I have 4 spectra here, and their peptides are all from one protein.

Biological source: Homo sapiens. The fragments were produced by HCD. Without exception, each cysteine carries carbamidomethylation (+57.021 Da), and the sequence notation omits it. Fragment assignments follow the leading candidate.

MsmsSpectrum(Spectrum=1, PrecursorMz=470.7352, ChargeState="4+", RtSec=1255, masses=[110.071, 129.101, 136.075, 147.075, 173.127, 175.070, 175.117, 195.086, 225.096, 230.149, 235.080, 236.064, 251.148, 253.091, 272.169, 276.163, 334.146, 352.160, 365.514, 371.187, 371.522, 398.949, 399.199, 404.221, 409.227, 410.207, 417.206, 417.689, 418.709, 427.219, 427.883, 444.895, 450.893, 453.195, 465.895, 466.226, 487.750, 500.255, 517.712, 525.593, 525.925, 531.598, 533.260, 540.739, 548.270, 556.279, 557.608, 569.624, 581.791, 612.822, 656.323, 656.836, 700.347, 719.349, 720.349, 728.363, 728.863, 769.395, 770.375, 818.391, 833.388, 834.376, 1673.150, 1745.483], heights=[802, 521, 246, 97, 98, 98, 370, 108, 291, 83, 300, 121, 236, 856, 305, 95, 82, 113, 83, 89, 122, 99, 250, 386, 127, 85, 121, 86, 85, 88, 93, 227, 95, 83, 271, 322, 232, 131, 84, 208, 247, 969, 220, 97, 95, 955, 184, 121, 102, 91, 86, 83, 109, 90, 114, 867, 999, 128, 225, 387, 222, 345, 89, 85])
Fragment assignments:
y1 +R 175.12
y2 +T 276.16
y3 +Q 404.22
y4 +E 533.26
y7 +PST 818.39
y8++ +R 487.75
y9++ +H 556.28
y9+++ 371.19
y10++ +L 612.82
y13++ +GSS 728.36
y14+++ +H 531.60
y14++++ 398.95
y15++++ +L 427.22
b2 +SS 175.07
y13-H2O++ 719.35
a2 147.08
imm(H) 110.07
y9+++ isotope 371.52
y13++ isotope 728.86
What it could be:
  SSLHGSSLHRPSTEQTR	very strong

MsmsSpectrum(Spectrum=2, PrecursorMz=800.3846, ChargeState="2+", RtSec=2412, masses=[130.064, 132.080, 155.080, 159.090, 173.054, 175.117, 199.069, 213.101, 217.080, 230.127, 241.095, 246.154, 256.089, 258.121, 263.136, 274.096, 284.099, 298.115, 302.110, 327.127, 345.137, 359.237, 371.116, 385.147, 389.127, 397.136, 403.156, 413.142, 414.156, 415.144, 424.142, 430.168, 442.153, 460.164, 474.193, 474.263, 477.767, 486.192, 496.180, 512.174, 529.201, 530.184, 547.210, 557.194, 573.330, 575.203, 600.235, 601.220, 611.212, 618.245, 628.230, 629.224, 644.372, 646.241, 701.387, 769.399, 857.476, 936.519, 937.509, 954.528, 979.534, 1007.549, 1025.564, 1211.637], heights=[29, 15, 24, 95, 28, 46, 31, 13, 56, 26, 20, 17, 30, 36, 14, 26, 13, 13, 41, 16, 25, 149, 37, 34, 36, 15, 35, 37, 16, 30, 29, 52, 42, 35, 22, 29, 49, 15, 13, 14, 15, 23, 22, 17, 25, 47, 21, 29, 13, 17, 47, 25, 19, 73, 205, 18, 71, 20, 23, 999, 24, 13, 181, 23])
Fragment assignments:
y1 +R 175.12
y2 +A 246.15
y3 +L 359.24
y4 +D 474.26
y5 +V 573.33
y6 +A 644.37
y7 +G 701.39
y9 +GV 857.48
y10 +P 954.53
y10++ 477.77
y11 +A 1025.56
y12 +W 1211.64
b2 +GD 173.05
b4 +TD 389.13
b5 +W 575.20
b6 +A 646.24
y10-H2O 936.52
y10-NH3 937.51
y11-H2O 1007.55
b3-H2O 256.09
b4-H2O 371.12
b5-H2O 557.19
b6-H2O 628.23
a5 547.21
a6 618.25
internal PG 155.08
internal DT-H2O 199.07
internal DT 217.08
internal WA-CO 230.13
internal WA 258.12
internal DW 302.11
internal TDW-H2O 385.15
internal TDW 403.16
internal TDWA 474.19
imm(W) 159.09
What it could be:
  GDTDWAPGVGAVDLAR	very strong

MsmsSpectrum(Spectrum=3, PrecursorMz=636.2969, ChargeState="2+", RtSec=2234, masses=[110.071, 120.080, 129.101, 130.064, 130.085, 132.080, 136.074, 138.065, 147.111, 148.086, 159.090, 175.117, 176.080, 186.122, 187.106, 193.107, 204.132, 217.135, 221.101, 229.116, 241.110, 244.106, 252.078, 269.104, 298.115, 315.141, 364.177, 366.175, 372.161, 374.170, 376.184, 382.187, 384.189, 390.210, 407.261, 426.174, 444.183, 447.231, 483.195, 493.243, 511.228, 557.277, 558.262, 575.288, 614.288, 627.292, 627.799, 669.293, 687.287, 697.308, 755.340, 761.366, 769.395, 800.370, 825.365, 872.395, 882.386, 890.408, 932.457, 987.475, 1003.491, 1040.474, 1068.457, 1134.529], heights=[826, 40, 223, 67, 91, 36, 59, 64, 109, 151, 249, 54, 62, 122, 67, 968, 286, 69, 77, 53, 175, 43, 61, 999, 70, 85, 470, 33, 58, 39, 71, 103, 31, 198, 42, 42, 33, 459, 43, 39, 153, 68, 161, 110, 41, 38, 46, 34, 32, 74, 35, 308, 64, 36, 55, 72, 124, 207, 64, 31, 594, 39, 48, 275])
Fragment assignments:
y1 +K 147.11
y2 +G 204.13
y3 +W 390.21
y4 +G 447.23
y5 +Q 575.29
y6 +W 761.37
y7 +E 890.41
y8 +I 1003.49
y9 +M 1134.53
b2 +HM 269.10
b3 +I 382.19
b4 +E 511.23
b5 +W 697.31
b6 +Q 825.37
b7 +G 882.39
b8 +W 1068.46
y1-H2O 129.10
y1-NH3 130.09
y2-H2O 186.12
y2-NH3 187.11
y5-NH3 558.26
y7-H2O 872.40
y8-H2O++ 493.24
b3-H2O 364.18
a2 241.11
a8 1040.47
precursor-H2O++ 627.29
internal GW 244.11
internal WQ 315.14
internal WQG 372.16
internal MIE 374.17
internal EWQ-H2O 426.17
internal EWQ 444.18
imm(H) 110.07
imm(W) 159.09
precursor-H2O++ isotope 627.80
What it could be:
  HMIEWQGWGK	very strong

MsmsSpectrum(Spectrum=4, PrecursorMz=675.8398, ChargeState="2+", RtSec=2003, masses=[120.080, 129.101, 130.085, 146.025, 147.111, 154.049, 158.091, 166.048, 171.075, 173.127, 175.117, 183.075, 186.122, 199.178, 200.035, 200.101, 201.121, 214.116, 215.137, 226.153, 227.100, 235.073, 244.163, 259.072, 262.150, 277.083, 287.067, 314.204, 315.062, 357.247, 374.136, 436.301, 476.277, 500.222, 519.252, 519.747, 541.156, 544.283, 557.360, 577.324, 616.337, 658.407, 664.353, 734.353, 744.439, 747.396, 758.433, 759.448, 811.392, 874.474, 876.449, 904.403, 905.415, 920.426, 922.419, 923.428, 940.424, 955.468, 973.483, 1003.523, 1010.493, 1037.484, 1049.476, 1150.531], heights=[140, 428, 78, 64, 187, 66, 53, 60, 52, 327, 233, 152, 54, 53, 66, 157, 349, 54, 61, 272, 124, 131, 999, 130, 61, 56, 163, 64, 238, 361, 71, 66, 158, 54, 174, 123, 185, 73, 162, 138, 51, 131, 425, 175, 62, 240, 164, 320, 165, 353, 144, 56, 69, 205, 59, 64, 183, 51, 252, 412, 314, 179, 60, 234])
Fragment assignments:
y1 +K 147.11
y2 +P 244.16
y3 +L 357.25
y5 +SI 557.36
y6 +T 658.41
y7 +T 759.45
y8 +D 874.47
y9 +E 1003.52
b2 +LS 201.12
y1-H2O 129.10
y1-NH3 130.09
y2-H2O 226.15
a2 173.13
internal SIL 314.20
What it could be:
  LSM[Oxidation]EDTTSILPK	very strong

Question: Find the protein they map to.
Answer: Protein FAM131B (FAM131B, Q86XD5).

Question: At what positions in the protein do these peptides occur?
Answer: SSLHGSSLHRPSTEQTR (5-21), LSMEDTTSILPK (31-42), HMIEWQGWGK (84-93), GDTDWAPGVGAVDLAR (255-270).

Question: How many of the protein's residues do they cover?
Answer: 17% of the sequence (55 out of 332 residues).